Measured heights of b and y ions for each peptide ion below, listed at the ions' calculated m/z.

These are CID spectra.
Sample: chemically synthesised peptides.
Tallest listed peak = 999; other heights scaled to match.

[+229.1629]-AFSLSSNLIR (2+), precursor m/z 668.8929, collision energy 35
288.203 40 y2
301.207 500 b1
301.685 80 y5++
345.201 70 y6++
401.287 80 y3
445.259 20 y8++
448.276 410 b2
515.330 70 y4
518.793 30 y9++
535.308 390 b3
602.362 210 y5
648.392 639 b4
689.394 410 y6
735.424 380 b5
802.478 300 y7
822.456 170 b6
889.510 709 y8
936.499 799 b7
1036.579 999 y9
1049.583 879 b8
1162.667 519 b9

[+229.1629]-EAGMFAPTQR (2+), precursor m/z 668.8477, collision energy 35
286.661 40 y5++
303.178 30 y2
359.213 310 b1
360.195 20 y6++
404.225 10 y3
430.250 170 b2
487.271 150 b3
501.278 230 y4
572.315 170 y5
618.312 290 b4
719.383 200 y6
765.380 480 b5
836.417 999 b6
850.424 80 y7
907.445 310 y8
933.470 20 b7
978.483 470 y9
1034.518 80 b8
1162.576 130 b9

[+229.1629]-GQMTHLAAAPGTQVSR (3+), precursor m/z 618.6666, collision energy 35
361.219 20 y3
372.704 70 y7++
392.702 599 b5++
415.250 10 b2
449.244 529 b6++
484.763 809 b7++
489.278 20 y4
520.281 739 b8++
546.291 40 b3
555.800 539 b9++
590.326 20 y5
604.331 30 y12++
647.338 180 b4
744.400 999 y7
747.390 10 b13++
784.397 100 b5
815.437 230 y8
886.474 260 y9
957.511 290 y10
1070.595 50 y11
1110.593 30 b9

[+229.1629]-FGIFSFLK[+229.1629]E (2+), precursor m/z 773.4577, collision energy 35
377.239 300 b1
434.260 430 b2
500.289 10 y6++
505.318 380 y2
547.344 709 b3
585.342 10 y8++
618.402 340 y3
694.413 589 b4
699.931 999 b8++
765.471 250 y4
781.445 170 b5
852.503 529 y5
928.513 210 b6
999.571 859 y6
1041.597 240 b7
1112.655 120 y7
1169.677 569 y8

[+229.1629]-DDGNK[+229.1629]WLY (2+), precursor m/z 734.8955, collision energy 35
295.165 10 y2
345.197 160 b1
460.224 420 b2
481.245 80 y3
494.777 170 b5++
505.287 10 y6++
517.246 20 b3
562.801 20 y7++
587.816 699 b6++
631.289 210 b4
644.359 999 b7++
838.502 50 y4
952.545 10 y5
988.546 30 b5
1009.567 420 y6
1124.594 160 y7
1174.626 10 b6

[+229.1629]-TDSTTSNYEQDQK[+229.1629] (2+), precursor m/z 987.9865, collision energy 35
331.218 40 b1
376.276 100 y1
446.245 430 b2
504.334 789 y2
533.277 70 b3
619.361 100 y3
620.804 20 y8++
634.325 100 b4
735.372 100 b5
747.420 230 y4
822.404 70 b6
822.881 20 y12++
876.462 150 y5
936.447 150 b7
1039.526 160 y6
1099.510 110 b8
1153.569 130 y7
1228.553 230 b9
1240.601 220 y8
1341.648 150 y9
1356.612 120 b10
1442.696 90 y10
1471.639 999 b11
1529.728 500 y11
1599.697 60 b12
1644.755 80 y12

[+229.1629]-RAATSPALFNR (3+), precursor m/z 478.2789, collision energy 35
175.119 202 y1
193.639 74 b1++
229.158 53 b2++
264.676 32 b3++
275.161 11 y4++
289.162 85 y2
315.200 128 b4++
359.206 829 y6++
386.271 21 b1
402.722 64 y7++
407.243 106 b6++
436.230 457 y3
442.761 829 b7++
453.246 21 y8++
499.303 999 b8++
528.346 21 b3
549.314 584 y4
572.837 595 b9++
620.352 500 y5
629.393 584 b4
716.425 117 b5
717.404 850 y6
804.436 159 y7
884.515 106 b7
905.484 32 y8
976.521 32 y9
997.599 74 b8
1047.558 21 y10

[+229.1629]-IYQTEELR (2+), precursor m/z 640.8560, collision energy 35
273.648 20 y4++
288.203 380 y2
343.254 320 b1
417.246 310 y3
506.318 200 b2
546.288 40 y4
634.376 230 b3
647.336 70 y5
735.424 170 b4
775.394 100 y6
864.466 539 b5
938.458 879 y7
993.509 999 b6
1106.593 400 b7

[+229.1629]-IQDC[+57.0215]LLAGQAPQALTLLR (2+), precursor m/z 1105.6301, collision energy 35
343.254 170 b1
401.287 60 y3
471.313 140 b2
502.335 110 y4
584.346 10 y11++
586.340 979 b3
615.419 100 y5
686.456 100 y6
732.948 40 y14++
746.370 350 b4
812.964 30 y15++
814.515 30 y7
859.455 589 b5
870.477 40 y16++
911.567 809 y8
934.507 30 y17++
972.539 799 b6
982.604 599 y9
1043.576 839 b7
1110.663 10 y10
1167.684 799 y11
1228.656 470 b9
1238.722 799 y12
1299.693 699 b10
1351.806 350 y13
1396.746 30 b11
1464.890 160 y14
1524.804 30 b12
1595.841 50 b13
1624.920 999 y15
1708.925 130 b14
1739.947 110 y16
1809.973 50 b15
1868.006 230 y17
1923.057 20 b16

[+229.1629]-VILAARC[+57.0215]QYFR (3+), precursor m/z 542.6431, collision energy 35
175.119 140 y1
322.187 100 y2
329.239 180 b1
387.174 50 y5++
427.295 210 b6++
442.323 290 b2
465.224 40 y6++
485.251 180 y3
500.743 50 y7++
507.310 110 b7++
536.261 150 y8++
555.407 320 b3
571.339 539 b8++
592.803 90 y9++
613.309 170 y4
626.444 390 b4
649.345 509 y10++
652.871 639 b9++
697.481 150 b5
726.405 999 b10++
773.340 340 y5
853.582 10 b6
929.441 40 y6
1141.671 20 b8
1304.735 20 b9

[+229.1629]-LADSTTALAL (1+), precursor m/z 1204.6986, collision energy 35
343.254 10 b1
414.291 30 b2
529.318 290 b3
616.350 50 b4
717.398 100 b5
818.446 210 b6
889.483 619 b7
1002.567 999 b8
1073.604 929 b9

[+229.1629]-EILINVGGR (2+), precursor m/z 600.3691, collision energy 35
175.119 90 y1
232.140 20 y2
289.162 60 y3
359.213 799 b1
388.230 150 y4
472.297 599 b2
502.273 280 y5
585.381 979 b3
615.357 390 y6
698.465 619 b4
728.441 689 y7
812.508 789 b5
841.525 999 y8
911.576 460 b6
968.598 240 b7
1025.619 260 b8